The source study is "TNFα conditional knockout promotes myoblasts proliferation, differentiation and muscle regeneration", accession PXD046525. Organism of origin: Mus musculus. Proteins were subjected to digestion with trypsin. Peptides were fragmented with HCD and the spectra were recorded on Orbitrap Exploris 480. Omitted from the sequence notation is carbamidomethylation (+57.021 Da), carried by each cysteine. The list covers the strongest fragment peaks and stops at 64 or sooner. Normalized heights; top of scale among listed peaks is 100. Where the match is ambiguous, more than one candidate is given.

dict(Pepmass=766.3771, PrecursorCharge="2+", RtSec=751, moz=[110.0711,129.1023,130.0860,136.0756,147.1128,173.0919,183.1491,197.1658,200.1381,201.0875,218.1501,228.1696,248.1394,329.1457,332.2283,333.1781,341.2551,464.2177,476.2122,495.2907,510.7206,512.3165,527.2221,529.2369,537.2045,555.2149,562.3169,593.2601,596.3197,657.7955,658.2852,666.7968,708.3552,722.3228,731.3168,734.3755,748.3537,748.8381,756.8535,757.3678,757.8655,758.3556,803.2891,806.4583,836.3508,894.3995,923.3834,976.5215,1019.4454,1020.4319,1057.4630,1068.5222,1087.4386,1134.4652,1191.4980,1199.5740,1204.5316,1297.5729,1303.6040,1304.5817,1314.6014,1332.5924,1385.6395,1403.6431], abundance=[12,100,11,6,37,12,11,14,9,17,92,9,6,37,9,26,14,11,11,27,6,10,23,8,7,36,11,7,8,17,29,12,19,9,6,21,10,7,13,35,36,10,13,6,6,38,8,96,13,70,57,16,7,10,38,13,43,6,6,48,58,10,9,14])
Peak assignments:
y1: 147.1128
y2: 218.1501
y3: 333.1781
y4: 464.2177
y5: 593.2601
y7: 836.3508
y8: 923.3834
y9: 1020.4319
y9 2+: 510.7206
y10: 1134.4652
y11: 1191.4980
y12: 1304.5817
y13: 1403.6431
b2: 228.1696
b3: 341.2551
b5: 512.3165
b10: 1068.5222
b11: 1199.5740
b12: 1314.6014
b13: 1385.6395
y1-H2O: 129.1023
y1-NH3: 130.0860
y2-H2O: 200.1381
b5-NH3: 495.2907
b12-NH3: 1297.5729
parent-H2O 2+: 757.3678
parent-NH3 2+: 757.8655
Peptide candidates:
#1 KVLGNPSNEEMN[Deamidated]AK (almost certain, 99%)
Modified residues: deamidation on N12 | Calculated monoisotopic mass: 1530.7348 Da | Error: +3.2 ppm | Matched intensity: 52% | Cleavages seen: 12 of 13 | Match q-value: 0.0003 | Source protein: Myosin light chain 1/3, skeletal muscle isoform (Myl1, P05977) | Location: 87-100 | Organism: Mus musculus | Precursor neutral mass: 1530.740 Da